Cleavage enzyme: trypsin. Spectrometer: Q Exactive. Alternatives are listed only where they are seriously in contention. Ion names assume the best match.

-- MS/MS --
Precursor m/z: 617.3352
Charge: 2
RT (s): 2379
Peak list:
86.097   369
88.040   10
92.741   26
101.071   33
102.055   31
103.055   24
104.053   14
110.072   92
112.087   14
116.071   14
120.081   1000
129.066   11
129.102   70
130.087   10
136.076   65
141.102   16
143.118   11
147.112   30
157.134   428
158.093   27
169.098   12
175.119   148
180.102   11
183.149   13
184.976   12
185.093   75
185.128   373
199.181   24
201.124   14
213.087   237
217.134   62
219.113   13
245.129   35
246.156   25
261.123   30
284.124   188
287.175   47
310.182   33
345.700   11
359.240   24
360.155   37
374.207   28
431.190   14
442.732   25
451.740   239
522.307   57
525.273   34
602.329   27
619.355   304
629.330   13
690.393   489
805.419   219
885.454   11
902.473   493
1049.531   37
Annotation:
175.119  y1 +R
246.156  y2 +A
359.240  y3 +I
522.307  y4 +Y
619.355  y5 +P
310.182  y5++
690.393  y6 +A
345.700  y6++
805.419  y7 +D
902.473  y8 +P
451.740  y8++
525.273  y9++ +F
185.128  b2 +AL
158.093  y1-NH3
602.329  y5-NH3
885.454  y8-NH3
442.732  y8-H2O++
157.134  a2
141.102  internal-AP-CO
169.098  internal-AP
185.093  internal-PD-CO
213.087  internal-PD
217.134  internal-FP-CO
245.129  internal-FP
261.123  internal-PY
284.124  internal-PDA
360.155  internal-FPD
374.207  internal-PYI
431.190  internal-FPDA
86.097  immonium L/I
88.040  immonium D
112.087  immonium R-NH3
120.081  immonium F
136.076  immonium Y
Putative peptide: ALFPDAPYIAR (secure)
PTMs: none; Error: +0.4 ppm; Explained intensity: 90%; Bond coverage: 9 of 10